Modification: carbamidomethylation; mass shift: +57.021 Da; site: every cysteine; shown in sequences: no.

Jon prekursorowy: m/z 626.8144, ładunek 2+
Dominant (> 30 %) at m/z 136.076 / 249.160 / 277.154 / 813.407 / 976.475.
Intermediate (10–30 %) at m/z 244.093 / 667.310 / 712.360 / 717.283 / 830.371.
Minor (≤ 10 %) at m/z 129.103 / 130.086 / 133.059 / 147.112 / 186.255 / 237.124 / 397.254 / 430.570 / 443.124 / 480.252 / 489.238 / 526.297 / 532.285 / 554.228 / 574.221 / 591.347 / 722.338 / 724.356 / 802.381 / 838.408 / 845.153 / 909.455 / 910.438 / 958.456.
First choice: YLYTADEHIK
Estimated confidence: almost certain, 99%
Elemental formula: C58H85N13O18
Calculated monoisotopic mass: 1251.6136 Da
Mass error: +0.6 ppm
Share of listed intensity explained: 74%
Bond coverage: 6 of 9
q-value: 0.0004
Residues the ladder does not order: Y1-L2, A5-D6, H8-I9
Fragment matches: 147.112 = y1, 397.254 = y3, 526.297 = y4, 712.360 = y6, 813.407 = y7, 976.475 = y8, 277.154 = b2, 129.103 = y1-18, 130.086 = y1-17, 958.456 = y8-18, 249.160 = a2, 136.076 = imm(Y)

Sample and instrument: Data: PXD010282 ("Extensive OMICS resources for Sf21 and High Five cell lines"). Species in the dataset: Spodoptera frugiperda and Trichoplusia ni. Sample details: strain: High Five; material: cells; extract: tryptic peptides, high pH reversed-phase prefractionated; method: MaxQuant Andromeda peak list, HCD FTMS. The digestion used trypsin. Fragment m/z values are singly charged equivalents where a charge could be assigned, and as recorded otherwise.